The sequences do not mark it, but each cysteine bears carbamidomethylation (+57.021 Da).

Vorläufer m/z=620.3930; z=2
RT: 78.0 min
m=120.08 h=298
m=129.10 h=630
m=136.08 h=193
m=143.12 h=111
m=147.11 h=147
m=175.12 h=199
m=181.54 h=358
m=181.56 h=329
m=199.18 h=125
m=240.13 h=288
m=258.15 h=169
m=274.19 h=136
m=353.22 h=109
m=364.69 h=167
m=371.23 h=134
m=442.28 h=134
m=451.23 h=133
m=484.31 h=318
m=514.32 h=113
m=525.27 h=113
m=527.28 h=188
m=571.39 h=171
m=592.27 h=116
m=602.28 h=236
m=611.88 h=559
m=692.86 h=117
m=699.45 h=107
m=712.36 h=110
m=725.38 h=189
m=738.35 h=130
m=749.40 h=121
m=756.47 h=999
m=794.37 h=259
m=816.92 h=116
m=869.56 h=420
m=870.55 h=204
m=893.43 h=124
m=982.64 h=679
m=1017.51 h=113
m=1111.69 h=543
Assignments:
- y1 +R, 175.12
- y5, 571.39
- y6 +Q, 699.45
- y7 +G, 756.47
- y8 +L, 869.56
- y9 +L, 982.64
- y10 +E, 1111.69
- b2 +KE, 258.15
- b3 +L, 371.23
- b4 +L, 484.31
- b2-H2O, 240.13
- b3-H2O, 353.22
- prec-NH3++, 611.88
Best match: KELLGQGLLLR
Confidence in the match: 99%
Matched intensity: 48%
Bonds covered: 7 of 10
Protein match: Eukaryotic translation initiation factor 3 subunit C (Eif3c, Q8R1B4)
Precursor neutral mass: 1238.771 Da
Residues whose order the peaks leave open: G7-L10

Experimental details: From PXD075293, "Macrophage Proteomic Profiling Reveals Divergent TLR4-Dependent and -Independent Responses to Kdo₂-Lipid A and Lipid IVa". Organism: Mus musculus. The sample: strain: immortalized bone-marrow-derived macrophages (iBMDM); material: cells; genotype: wild type; treatment: Pam3CSK4 priming then transfected Kdo2-lipid A (double stimulation); time: 6 h priming then 24 h transfection. Protease: trypsin. Tandem mass spectra were obtained on LTQ Orbitrap Elite by means of HCD fragmentation.